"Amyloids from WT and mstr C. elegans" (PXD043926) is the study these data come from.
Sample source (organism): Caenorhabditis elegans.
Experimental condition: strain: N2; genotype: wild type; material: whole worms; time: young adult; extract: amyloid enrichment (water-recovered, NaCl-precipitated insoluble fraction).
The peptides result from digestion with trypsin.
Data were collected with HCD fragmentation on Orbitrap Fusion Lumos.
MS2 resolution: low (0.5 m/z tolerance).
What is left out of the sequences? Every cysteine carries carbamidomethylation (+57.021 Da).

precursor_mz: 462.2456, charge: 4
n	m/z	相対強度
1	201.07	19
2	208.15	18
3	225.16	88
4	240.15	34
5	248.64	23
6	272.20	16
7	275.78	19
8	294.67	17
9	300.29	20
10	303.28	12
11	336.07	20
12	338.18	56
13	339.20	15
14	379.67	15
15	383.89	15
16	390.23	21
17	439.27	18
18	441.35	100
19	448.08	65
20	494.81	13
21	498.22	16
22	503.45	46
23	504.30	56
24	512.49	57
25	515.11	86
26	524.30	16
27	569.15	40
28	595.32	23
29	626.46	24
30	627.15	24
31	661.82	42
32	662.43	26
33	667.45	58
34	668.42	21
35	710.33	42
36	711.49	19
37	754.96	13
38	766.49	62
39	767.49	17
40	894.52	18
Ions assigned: y2 at 303.28; y3 at 390.23; y4 at 504.30; y5 at 667.45; y6 at 766.49; y6^2 at 383.89; y7 at 894.52; y7^2 at 448.08; y8^2 at 512.49; y9^2 at 569.15; y9^3 at 379.67; y10^2 at 626.46; y11^2 at 661.82; y12^2 at 754.96; b2 at 225.16; b3 at 338.18; b4 at 524.30; b5 at 595.32; b6 at 710.33; y5+i at 668.42; b6+i at 711.49; y6+i at 767.49
Putative IDs:
1. SHLWADIEKVYNSKR (prob. 99%)
Molecular formula: C83H128N24O24
Precursor error: -0.0 ppm
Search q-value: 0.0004
Neutral mass: 1844.953 Da
Stretches of unproven order: S1-H2, K14-R15